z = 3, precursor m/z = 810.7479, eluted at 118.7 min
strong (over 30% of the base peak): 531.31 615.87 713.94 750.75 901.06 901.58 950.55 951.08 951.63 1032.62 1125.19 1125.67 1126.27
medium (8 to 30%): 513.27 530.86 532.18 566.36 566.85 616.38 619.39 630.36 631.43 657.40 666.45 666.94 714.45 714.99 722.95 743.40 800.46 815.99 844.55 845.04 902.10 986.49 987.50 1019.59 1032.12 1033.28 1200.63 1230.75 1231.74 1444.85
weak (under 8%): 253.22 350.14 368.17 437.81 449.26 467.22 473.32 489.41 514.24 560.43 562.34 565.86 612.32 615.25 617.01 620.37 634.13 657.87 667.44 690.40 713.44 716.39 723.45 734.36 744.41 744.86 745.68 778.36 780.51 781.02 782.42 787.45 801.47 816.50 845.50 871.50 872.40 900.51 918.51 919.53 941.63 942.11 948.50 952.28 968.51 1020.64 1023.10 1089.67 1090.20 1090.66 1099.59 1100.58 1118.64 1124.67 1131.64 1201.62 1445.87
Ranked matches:
- (tmtpro)-AIAANEADAVTLDAGLVYDAY, high
Modified residues: a TMTpro tag on the N-terminus
Chemical formula: C102[13C]7H169N23[15N]2O37
Error: -2.8 ppm
Matched intensity: 53%
Cleavages seen: 15 of 20
Residues whose order the peaks leave open: A1-I2, A4-D8
Fragment matches:
253.22: y2
368.17: y3
489.41: b2
513.27: y4-18
514.24: y4-18 iso1
530.86: b8^2+
531.31: y4
532.18: y4 iso1
560.43: b3
566.36: b9^2+
612.32: y5-18
615.87: b10^2+
630.36: y5
657.40: b11-18^2+
666.45: b11^2+
713.94: b12-18^2+
722.95: b12^2+
743.40: y6
744.41: y6 iso1
780.51: b13^2+
782.42: y7-18
800.46: y7
801.47: y7 iso1
815.99: b14^2+
844.55: b15^2+
871.50: y8
872.40: y8 iso1
901.06: b16^2+
941.63: b17-18^2+
950.55: b17^2+
968.51: y9-18
986.49: y9
987.50: y9 iso1
1032.12: b18^2+
1089.67: b19^2+
1099.59: y10
1100.58: y10 iso1
1125.19: b20^2+
1131.64: b9
1200.63: y11
1201.62: y11 iso1
1230.75: b10
1231.74: b10 iso1
1444.85: b12
1445.87: b12 iso1

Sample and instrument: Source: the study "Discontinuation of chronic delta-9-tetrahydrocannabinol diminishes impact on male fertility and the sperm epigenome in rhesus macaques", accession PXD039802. This one is from Macaca mulatta. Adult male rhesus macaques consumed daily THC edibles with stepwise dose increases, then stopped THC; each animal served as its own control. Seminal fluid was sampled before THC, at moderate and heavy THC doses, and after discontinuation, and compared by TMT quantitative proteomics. Sample conditions: run type: fraction series; material: seminal fluid; mixed conditions: pre-THC, moderate THC, heavy THC and post-discontinuation samples plus pooled reference. The sample was digested using trypsin. What were the spectra measured on? Orbitrap Fusion. The fragment scans are low resolution (about ±0.5 m/z).